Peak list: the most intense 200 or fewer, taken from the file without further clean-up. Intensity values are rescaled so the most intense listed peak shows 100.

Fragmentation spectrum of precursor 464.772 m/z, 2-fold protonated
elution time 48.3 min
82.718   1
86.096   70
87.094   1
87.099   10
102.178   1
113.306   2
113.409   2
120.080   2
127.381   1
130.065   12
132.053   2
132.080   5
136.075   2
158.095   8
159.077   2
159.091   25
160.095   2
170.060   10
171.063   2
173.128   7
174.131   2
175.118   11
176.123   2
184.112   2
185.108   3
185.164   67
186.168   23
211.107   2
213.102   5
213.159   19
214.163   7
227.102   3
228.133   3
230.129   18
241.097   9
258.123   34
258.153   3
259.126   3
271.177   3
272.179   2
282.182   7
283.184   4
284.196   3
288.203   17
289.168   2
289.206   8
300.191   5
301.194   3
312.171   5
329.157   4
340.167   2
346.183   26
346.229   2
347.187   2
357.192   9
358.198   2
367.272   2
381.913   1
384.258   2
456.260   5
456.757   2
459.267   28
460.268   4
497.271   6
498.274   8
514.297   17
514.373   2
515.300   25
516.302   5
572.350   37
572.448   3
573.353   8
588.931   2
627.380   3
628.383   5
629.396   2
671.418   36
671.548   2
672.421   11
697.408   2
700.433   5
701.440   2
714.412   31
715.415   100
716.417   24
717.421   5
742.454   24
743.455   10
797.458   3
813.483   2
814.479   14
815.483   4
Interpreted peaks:
mz,ion
86.096,L/I immonium
87.099,L/I immonium isotope
159.091,W immonium
160.095,W immonium isotope
175.118,y1+
176.123,y1+ isotope
228.133,internal-IGG
230.129,a2+
258.123,b2+
259.126,b2+ isotope
284.196,internal-AVL
329.157,y4-NH3+
346.183,y4+
347.187,y4+ isotope
357.192,b3+
358.198,b3+ isotope
456.260,precursor-NH3++
459.267,y5+
460.268,y5+ isotope
572.350,y6+
573.353,y6+ isotope
671.418,y7+
672.421,y7+ isotope
697.408,b7+
742.454,y8+
743.455,y8+ isotope
Candidates, best first:
1. WAVLIGGGR, probability 99%
Modified residues: none | Elemental formula: C43H69N13O10 | Explained intensity: 42% | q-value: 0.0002 | Observed mass: 927.529 Da | Residues whose order the peaks leave open: none
Probable second peptide in the scan: LVSLPEIR (2+, m/z 463.79): b2+ 213.159, y2+ 288.203, b3+ 300.191, y4+ 514.297, y5+ 627.380, y6+ 714.412, y7+ 813.483

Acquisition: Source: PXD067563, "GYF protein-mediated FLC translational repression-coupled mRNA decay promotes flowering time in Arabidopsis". The sample was taken from Arabidopsis thaliana. Experimental condition: material: seedlings; time: 1 week old; genotype: wild type; treatment: GFP-Trap pull-down; extract: GFP-Trap immunoprecipitate, on-bead digest. Proteolytic enzyme: trypsin. These are HCD spectra acquired on Orbitrap Eclipse.